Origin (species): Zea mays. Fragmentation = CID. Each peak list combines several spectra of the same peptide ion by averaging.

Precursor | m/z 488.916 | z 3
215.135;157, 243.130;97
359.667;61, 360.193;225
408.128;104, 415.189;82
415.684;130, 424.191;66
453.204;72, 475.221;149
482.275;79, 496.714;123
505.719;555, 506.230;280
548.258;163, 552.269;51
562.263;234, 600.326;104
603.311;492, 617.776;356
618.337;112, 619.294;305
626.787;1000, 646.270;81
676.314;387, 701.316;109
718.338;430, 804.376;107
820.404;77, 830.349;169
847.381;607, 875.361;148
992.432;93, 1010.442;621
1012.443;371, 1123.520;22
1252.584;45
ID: LVEIYEDKDNAR (0.99)
Modifications: none
Chemical formula: C63H101N17O23
Calculated monoisotopic mass: 1463.7256 Da
Explained intensity: 79%
Backbone bonds with an ion: 9 of 11
Fragment annotation:
| m/z | ion |
|---|---|
| 215.135 | internal EI-CO |
| 243.130 | internal EI |
| 359.667 | y6++ |
| 360.193 | y3 |
| 408.128 | internal YED |
| 415.189 | y7-H2O++ |
| 415.684 | y7-NH3++ |
| 424.191 | y7++ |
| 475.221 | y4 |
| 496.714 | y8-H2O++ |
| 505.719 | y8++ |
| 562.263 | y9++ |
| 600.326 | b5-H2O |
| 603.311 | y5 |
| 617.776 | y10-H2O++ |
| 618.337 | b5 |
| 626.787 | y10++ |
| 676.314 | y11++ |
| 701.316 | y6-NH3 |
| 718.338 | y6 |
| 830.349 | y7-NH3 |
| 847.381 | y7 |
| 992.432 | y8-H2O |
| 1010.442 | y8 |
| 1123.520 | y9 |
| 1252.584 | y10 |